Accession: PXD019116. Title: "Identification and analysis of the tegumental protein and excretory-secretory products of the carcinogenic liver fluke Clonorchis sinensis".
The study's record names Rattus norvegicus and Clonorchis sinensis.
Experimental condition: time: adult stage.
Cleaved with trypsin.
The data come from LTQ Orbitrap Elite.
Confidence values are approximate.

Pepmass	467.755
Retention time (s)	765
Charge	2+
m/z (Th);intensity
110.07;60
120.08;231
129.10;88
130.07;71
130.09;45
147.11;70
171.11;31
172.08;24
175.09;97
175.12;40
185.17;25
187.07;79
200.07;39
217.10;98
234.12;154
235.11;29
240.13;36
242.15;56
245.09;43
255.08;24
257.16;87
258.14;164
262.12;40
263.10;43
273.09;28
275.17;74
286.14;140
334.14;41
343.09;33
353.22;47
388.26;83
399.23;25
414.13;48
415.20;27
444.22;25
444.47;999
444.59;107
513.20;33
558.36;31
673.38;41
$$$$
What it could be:
#1 NFDAVLQK [high]
Matched intensity: 39%; Backbone bonds with an ion: 5 of 7; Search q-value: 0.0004; Species: Clonorchis sinensis; Observed mass: 933.495 Da
Explained peaks:
immonium F	120.08
y1-H2O	129.10
y1-NH3	130.09
y1	147.11
a2	234.12
b2-NH3	245.09
y2-H2O	257.16
y2-NH3	258.14
b2	262.12
y2	275.17
internal DAV	286.14
internal FDA	334.14
y3	388.26
internal DAVL	399.23
y5	558.36
y6	673.38